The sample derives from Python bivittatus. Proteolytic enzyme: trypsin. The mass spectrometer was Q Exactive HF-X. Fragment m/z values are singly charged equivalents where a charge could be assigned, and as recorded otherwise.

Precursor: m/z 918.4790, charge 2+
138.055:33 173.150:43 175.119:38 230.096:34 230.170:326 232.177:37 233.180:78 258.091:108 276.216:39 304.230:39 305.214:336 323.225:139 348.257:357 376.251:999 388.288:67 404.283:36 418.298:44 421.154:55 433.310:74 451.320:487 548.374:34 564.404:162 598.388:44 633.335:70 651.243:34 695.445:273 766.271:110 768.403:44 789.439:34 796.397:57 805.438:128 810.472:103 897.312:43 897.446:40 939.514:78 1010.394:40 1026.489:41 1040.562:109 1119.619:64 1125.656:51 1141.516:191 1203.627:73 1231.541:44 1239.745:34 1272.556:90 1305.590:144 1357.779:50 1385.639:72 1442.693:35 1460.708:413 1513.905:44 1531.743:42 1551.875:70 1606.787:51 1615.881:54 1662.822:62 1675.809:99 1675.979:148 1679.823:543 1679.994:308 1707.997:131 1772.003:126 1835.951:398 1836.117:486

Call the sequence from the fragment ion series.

For precursor m/z 918.4790 and charge 2+: neutral mass 1834.943 Da.

The y ladder begins at 19.018 (water plus a proton) and is read from the C-terminus:
y1 451.320: +432.302 = K(+304.21)
y2 564.404: +113.084 = L/I
y3 695.445: +131.041 = M
y4 810.472: +115.027 = D
y5 939.514: +129.042 = E
y6 1040.562: +101.048 = T
y7 1203.627: +163.065 = Y
y9 1460.708: +257.081 = a gap that fits C(+57.02) + P (order open)
Last y -> MH+ (whole peptide): 375.24 = A with the terminal +304.21

b ladder, read from the N-terminal end, beginning with a proton (1.007):
b1 376.251: +375.244 = A with the terminal +304.21
b3 633.335: +257.084 = a gap that fits C(+57.02) + P, or E + Q (order open)
b4 796.397: +163.062 = Y
b5 897.446: +101.049 = T
b6 1026.489: +129.043 = E
b7 1141.516: +115.027 = D
b8 1272.556: +131.040 = M
b9 1385.639: +113.083 = L/I
Step from the last b ion to MH+ less water: 432.30 = K(+304.21)

So far the sequence reads [+304.2071]-A<gap 257.084>YTEDMLK[+304.2071], with masses in place of the unread parts. L = Leu or Ile.

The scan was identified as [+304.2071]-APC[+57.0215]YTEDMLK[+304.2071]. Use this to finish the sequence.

257.084: PC[+57.0215], 257.083 by calculation
Total: 1834.945 Da calculated, 1834.943 Da from the precursor.

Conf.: 99%
Annotation: 230.10 -> int(PC[+57.0215]-CO), 258.09 -> int(PC[+57.0215]), 305.21 -> whole tag, 348.26 -> a1, 376.25 -> b1, 421.15 -> int(PC[+57.0215]Y), 433.31 -> y1-H2O, 451.32 -> y1, 564.40 -> y2, 633.34 -> b3, 651.24 -> int(PC[+57.0215]YTE), 695.45 -> y3, 766.27 -> int(PC[+57.0215]YTED), 768.40 -> a4, 796.40 -> b4, 810.47 -> y4, 897.45 -> b5, 939.51 -> y5, 1026.49 -> b6, 1040.56 -> y6, 1141.52 -> b7, 1203.63 -> y7, 1272.56 -> b8, 1385.64 -> b9, 1442.69 -> y9-H2O, 1460.71 -> y9, 1835.95 -> prec